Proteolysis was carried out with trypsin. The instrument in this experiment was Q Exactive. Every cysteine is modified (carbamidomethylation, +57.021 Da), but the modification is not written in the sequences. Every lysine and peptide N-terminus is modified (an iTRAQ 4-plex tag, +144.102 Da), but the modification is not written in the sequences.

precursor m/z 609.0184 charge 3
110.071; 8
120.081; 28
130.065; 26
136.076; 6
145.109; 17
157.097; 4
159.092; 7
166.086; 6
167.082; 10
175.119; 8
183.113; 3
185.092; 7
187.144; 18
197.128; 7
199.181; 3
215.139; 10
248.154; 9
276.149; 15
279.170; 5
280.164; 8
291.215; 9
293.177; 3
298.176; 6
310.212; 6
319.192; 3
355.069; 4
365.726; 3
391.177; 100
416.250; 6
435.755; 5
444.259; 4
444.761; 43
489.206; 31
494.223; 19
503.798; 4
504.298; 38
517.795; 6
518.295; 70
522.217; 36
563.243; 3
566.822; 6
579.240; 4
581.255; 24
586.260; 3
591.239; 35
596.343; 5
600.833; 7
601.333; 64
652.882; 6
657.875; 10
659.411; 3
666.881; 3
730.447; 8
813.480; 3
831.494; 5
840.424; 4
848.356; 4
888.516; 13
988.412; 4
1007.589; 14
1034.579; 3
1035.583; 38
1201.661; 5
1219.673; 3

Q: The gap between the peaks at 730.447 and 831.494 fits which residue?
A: The gap equals 101.047 and corresponds to threonine (T), which has a residue mass of 101.048.

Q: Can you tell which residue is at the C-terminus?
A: Residue: phenylalanine (F).

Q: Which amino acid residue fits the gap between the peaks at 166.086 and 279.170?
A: It works out to 113.084, which fits leucine or isoleucine (L/I) (residue mass 113.084).

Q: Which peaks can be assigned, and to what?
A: 166.086 [y1 +F] | 279.170 [y2 +I] | 659.411 [b3 +KNQ] | 730.447 [b4 +A] | 365.726 [b4++] | 831.494 [b5 +T] | 416.250 [b5++] | 888.516 [b6 +G] | 444.761 [b6++] | 1035.583 [b7 +F] | 518.295 [b7++] | 566.822 [b8++ +P] | 1219.673 [b9 +S] | 666.881 [b10++ +L] | 813.480 [b5-H2O] | 435.755 [b6-H2O++] | 1201.661 [b9-H2O] | 601.333 [b9-H2O++] | 657.875 [b10-H2O++] | 1007.589 [a7] | 280.164 [PSL-H2O internal] | 298.176 [PSL internal] | 120.081 [immonium F] | 145.109 [cleaved tag]

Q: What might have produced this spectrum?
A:
1) KNQATGFPSLITIF: 0.99

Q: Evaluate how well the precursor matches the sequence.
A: Compared with the calculated m/z (609.0202), the error amounts to -3.0 ppm.

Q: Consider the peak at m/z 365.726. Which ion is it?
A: The annotation at m/z 365.726 is b4++, which stands for the first 4 residues (KNQA), charge 2+.

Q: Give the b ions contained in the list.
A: b3, b4, b5, b6, b7, b8, b9 and b10.